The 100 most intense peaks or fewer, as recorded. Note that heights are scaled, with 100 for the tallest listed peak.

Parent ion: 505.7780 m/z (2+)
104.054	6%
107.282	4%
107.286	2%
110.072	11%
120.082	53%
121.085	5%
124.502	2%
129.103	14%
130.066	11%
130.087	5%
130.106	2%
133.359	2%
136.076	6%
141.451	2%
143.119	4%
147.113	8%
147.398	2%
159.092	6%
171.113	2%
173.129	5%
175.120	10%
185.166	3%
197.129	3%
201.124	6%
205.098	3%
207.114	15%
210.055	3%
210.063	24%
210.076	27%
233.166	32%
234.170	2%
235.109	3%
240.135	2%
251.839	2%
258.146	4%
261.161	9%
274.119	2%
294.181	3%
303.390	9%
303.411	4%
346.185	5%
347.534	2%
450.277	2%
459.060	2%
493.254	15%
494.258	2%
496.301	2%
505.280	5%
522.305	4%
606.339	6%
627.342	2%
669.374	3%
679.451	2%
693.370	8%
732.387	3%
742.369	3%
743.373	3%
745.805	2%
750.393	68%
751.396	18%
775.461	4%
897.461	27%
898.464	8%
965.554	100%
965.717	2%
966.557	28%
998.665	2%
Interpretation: IFGSLFGNR (very high, 99%)
Elemental formula: C47H71N13O12 | Error: +6.9 ppm | Intensity explained: 45% | Bond coverage: 7 of 8 | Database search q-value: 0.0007 | Protein's organism: Drosophila melanogaster | Neutral mass: 1009.541 Da
Identified fragments:
750.393 → y7
120.082 → imm. F
233.166 → a2
897.461 → y8
751.396 → y7 isotope
493.254 → y4
175.120 → y1
261.161 → b2
898.464 → y8 isotope
693.370 → y6
606.339 → y5
201.124 → internal-SL
346.185 → y3
121.085 → imm. F isotope
173.129 → internal-SL-CO
258.146 → internal-GSL
732.387 → y7-H2O
205.098 → internal-FG
234.170 → a2 isotope
240.135 → internal-GSL-H2O
494.258 → y4 isotope

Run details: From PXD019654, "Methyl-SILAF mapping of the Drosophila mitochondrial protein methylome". Organism: Drosophila melanogaster. The protease here was trypsin. How were the ions fragmented? By HCD.